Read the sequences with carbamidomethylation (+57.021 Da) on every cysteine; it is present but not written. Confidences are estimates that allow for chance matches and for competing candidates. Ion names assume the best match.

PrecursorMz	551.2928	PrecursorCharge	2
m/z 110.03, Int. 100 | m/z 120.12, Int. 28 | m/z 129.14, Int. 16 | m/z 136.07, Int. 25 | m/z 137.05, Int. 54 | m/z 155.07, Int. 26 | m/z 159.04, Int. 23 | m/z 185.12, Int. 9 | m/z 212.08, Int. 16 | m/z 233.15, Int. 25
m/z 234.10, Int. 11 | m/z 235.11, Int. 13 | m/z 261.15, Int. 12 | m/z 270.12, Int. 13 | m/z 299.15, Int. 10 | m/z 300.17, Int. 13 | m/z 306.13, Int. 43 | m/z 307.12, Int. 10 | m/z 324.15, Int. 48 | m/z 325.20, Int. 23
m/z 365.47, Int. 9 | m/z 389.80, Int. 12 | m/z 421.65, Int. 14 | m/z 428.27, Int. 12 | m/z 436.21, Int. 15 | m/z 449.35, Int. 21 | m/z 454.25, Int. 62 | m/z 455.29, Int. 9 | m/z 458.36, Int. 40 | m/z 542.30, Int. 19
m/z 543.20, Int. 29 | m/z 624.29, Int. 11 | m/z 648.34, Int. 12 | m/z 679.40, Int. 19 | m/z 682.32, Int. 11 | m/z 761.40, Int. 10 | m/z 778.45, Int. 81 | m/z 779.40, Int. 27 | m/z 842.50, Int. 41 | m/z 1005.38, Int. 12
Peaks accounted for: 110.03 = imm(H); 137.05 = y1-18; 155.07 = y1; 159.04 = a2; 270.12 = y2; 306.13 = b3-18; 324.15 = b3; 389.80 = y7^2+; 436.21 = y4-18; 449.35 = y8-18^2+; 454.25 = y4; 455.29 = y4 isotope; 458.36 = y8^2+; 542.30 = precursor-18^2+; 648.34 = b6; 761.40 = y7-17; 778.45 = y7; 779.40 = y7 isotope
Peptide: SVHPNLPSDK(+8)
Assignment confidence: 0.99
PTMs: a heavy SILAC label on K10; Molecular formula: C41[13C]6H76N12[15N]2O16; Theoretical neutral mass: 1100.5706 Da; Error: +0.4 ppm; Intensity explained: 63%; From protein: Sorbin and SH3 domain-containing protein 1 (SORBS1, Q9BX66); Residues: 136-145

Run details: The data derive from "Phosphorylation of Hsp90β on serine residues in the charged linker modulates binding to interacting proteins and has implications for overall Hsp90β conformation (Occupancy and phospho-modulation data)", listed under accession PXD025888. organism=Homo sapiens. Acquisition instrument: Orbitrap Fusion. The fragment scans are low resolution (about ±0.5 m/z).